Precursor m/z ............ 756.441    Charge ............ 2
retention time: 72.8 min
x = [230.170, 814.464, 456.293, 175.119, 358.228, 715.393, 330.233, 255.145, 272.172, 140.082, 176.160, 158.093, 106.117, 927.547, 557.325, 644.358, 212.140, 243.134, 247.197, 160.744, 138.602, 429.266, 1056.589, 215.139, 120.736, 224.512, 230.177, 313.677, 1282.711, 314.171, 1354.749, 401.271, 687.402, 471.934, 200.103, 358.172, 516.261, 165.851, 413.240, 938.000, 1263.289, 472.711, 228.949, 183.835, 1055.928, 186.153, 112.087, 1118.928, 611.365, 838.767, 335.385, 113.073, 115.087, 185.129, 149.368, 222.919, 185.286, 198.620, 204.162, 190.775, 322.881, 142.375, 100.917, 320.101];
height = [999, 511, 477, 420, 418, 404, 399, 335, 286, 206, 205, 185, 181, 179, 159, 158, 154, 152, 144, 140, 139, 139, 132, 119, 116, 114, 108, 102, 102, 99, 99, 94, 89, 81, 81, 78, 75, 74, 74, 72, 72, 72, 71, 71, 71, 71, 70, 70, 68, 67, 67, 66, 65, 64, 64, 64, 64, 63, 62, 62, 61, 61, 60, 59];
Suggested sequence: [+229.1629]-QAQSAVLEAIPR - secure
Molecular formula: C63[13C]4H115N18[15N]O20
Share of listed intensity explained: 63%
Cleavages seen: 10 of 11
From protein: Probable rRNA-processing protein EBP2 homolog (CG1542, Q9V9Z9)
Residues: 127-138
Identified fragments:
175.12	y1
272.17	y2
456.29	y4
358.23	b1
429.27	b2
557.33	b3
644.36	b4
715.39	b5
814.46	b6
927.55	b7
1056.59	b8
158.09	y1-NH3
255.15	y2-NH3
330.23	a1
401.27	a2
687.40	a5
185.13	internal AI
200.10	internal AQ
215.14	internal LE-CO
243.13	internal LE
314.17	internal LEA
358.17	internal AQSA
413.24	internal AVLE
112.09	imm. R-NH3
230.17	tag ion

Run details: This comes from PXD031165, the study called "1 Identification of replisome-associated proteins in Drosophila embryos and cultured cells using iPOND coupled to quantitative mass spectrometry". organism=Drosophila melanogaster. Sample details: material: whole embryos; time: 3-5 h after egg laying (post-MZT); extract: iPOND streptavidin pull-down of EdU-labelled nascent chromatin; multiplexed conditions: EdU pulse and thymidine chase replicates. Digestion enzyme: trypsin. Fragmentation method: HCD.